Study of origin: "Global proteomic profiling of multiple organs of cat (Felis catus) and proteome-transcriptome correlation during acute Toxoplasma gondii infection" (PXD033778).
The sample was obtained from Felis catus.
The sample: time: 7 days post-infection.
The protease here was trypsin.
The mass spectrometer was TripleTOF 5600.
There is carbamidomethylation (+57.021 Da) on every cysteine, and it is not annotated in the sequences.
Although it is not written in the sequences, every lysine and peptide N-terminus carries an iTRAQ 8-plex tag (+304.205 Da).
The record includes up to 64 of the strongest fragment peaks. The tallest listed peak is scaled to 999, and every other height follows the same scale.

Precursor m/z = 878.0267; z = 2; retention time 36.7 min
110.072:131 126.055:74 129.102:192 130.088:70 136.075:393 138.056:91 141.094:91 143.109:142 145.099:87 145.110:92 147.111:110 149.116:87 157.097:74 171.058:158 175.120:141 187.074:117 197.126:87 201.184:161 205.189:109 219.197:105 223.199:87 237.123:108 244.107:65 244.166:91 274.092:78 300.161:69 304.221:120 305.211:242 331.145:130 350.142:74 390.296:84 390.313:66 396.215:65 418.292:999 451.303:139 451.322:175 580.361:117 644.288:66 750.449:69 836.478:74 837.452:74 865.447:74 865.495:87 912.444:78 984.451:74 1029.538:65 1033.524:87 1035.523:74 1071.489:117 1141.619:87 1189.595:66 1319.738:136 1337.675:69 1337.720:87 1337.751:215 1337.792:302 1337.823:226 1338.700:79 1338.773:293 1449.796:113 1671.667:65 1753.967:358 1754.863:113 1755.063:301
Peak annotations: 451.32: y(1), 580.36: y(2), 865.50: y(5), 1141.62: y(7), 1337.75: y(9), 418.29: b(1), 1319.74: y(9)-H2O, 390.30: a(1), 136.08: immonium Y, 305.21: tag ion
Best hit: IPVLYGEVEK [confident, 98%]
Modifications: only the fixed ones | Precursor mass error: -2.9 ppm | Share of listed intensity explained: 29% | Bonds covered: 5 of 9 | Source protein: Hyaluronan mediated motility receptor (HMMR, A0ABI7WVI6) | Location: 903-912